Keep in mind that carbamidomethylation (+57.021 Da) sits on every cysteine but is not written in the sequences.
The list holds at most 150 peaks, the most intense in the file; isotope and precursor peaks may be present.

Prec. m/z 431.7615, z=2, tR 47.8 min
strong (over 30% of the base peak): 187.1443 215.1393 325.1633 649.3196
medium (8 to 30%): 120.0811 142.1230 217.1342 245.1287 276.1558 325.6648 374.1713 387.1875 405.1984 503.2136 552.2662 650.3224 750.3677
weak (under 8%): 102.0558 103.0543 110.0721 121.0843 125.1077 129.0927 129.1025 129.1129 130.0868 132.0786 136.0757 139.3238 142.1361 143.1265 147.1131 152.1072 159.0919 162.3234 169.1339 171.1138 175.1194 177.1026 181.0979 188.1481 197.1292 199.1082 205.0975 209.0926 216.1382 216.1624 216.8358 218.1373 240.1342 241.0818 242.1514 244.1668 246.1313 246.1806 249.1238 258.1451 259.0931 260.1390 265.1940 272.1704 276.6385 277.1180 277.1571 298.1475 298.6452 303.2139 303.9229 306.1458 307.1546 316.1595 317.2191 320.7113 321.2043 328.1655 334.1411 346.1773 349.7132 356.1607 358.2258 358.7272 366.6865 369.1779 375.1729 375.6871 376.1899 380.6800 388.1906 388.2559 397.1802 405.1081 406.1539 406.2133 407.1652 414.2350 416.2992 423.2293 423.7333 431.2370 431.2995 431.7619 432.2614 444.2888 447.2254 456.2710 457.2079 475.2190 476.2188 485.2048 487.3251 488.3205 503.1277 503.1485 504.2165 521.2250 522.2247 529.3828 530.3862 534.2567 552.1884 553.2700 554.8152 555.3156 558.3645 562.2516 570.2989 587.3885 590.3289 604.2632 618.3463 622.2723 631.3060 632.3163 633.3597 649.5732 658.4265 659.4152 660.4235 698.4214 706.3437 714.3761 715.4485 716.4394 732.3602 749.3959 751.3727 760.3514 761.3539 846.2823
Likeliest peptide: FGEILKR (0.90)
Modified residues: none; Molecular formula: C40H67N11O10; Calculated monoisotopic mass: 861.5072 Da; Intensity explained: 8%; Cleavages seen: 6 of 6
Labelled peaks: 102.0558 is immonium E; 120.0811 is immonium F; 121.0843 is immonium F M+1; 129.1129 is immonium R; 175.1194 is y1; 177.1026 is a2; 205.0975 is b2; 265.1940 is y4^2+; 303.2139 is y2; 306.1458 is a3; 320.7113 is y5-H2O^2+; 321.2043 is y5-NH3^2+; 334.1411 is b3; 349.7132 is y6-NH3^2+; 358.2258 is y6^2+; 358.7272 is y6^2+ M+1; 416.2992 is y3; 431.7619 is precursor^2+; 432.2614 is precursor^2+ M+1; 447.2254 is b4; 529.3828 is y4; 530.3862 is y4 M+1; 658.4265 is y5; 698.4214 is y6-NH3; 715.4485 is y6

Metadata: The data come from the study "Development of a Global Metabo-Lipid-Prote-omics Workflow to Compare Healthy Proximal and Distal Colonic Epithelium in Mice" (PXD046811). Source species: Mus musculus. The sample: genotype: wild type; health: healthy. The protease used was trypsin. Instrument used: Q Exactive HF-X. Fragmentation used: HCD.